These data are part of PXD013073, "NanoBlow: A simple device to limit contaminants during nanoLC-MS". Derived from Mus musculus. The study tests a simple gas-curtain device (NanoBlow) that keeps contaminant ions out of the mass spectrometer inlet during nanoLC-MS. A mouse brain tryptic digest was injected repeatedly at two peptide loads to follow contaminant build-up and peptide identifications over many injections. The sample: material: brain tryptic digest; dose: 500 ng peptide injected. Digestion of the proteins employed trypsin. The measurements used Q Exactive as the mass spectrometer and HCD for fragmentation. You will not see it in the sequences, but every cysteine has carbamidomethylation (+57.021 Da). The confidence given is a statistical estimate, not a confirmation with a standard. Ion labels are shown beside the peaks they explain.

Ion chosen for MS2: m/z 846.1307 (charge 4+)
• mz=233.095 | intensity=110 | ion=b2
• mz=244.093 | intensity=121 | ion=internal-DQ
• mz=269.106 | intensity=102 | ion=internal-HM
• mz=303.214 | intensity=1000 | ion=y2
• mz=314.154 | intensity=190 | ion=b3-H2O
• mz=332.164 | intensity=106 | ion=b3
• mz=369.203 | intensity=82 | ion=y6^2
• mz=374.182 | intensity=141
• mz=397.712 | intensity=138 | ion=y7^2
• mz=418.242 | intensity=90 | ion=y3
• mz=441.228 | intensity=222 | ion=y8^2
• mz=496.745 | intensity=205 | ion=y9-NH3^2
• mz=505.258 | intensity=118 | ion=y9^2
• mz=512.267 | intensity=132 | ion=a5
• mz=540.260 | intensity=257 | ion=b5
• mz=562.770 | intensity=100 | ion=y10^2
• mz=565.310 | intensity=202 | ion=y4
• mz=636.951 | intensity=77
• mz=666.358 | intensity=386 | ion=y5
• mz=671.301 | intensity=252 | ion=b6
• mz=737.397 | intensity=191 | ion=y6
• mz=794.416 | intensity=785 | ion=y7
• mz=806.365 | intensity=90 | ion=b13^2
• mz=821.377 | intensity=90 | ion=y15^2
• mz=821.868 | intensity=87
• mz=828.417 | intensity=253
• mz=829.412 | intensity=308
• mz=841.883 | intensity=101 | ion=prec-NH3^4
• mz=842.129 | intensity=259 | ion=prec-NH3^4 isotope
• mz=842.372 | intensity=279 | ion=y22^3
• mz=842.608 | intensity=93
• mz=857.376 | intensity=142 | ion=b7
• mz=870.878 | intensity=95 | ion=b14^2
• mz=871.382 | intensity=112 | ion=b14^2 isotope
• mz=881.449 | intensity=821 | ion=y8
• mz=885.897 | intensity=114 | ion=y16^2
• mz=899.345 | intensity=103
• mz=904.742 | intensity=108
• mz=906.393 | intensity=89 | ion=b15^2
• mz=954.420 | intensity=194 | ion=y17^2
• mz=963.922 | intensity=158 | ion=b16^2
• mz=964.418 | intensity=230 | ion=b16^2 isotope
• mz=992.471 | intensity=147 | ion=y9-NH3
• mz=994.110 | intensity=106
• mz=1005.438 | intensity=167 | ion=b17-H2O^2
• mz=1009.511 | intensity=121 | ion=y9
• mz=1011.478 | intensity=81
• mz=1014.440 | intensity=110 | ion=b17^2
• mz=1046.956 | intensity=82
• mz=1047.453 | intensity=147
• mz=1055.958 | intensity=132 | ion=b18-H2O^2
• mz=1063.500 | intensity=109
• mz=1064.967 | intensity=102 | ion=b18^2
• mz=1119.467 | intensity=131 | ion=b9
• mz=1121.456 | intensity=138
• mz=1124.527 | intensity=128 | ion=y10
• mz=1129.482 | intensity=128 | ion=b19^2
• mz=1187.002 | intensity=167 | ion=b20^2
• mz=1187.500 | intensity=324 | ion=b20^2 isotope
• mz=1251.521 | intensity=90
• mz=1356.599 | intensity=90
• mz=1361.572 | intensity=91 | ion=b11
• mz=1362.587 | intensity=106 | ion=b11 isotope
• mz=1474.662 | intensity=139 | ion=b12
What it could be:
1. MTVAHMWFDNQIHEADTTEDQSGATFDKR 99%
Error: +3.3 ppm
Bonds covered: 23 of 28
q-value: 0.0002
Protein's organism: Mus musculus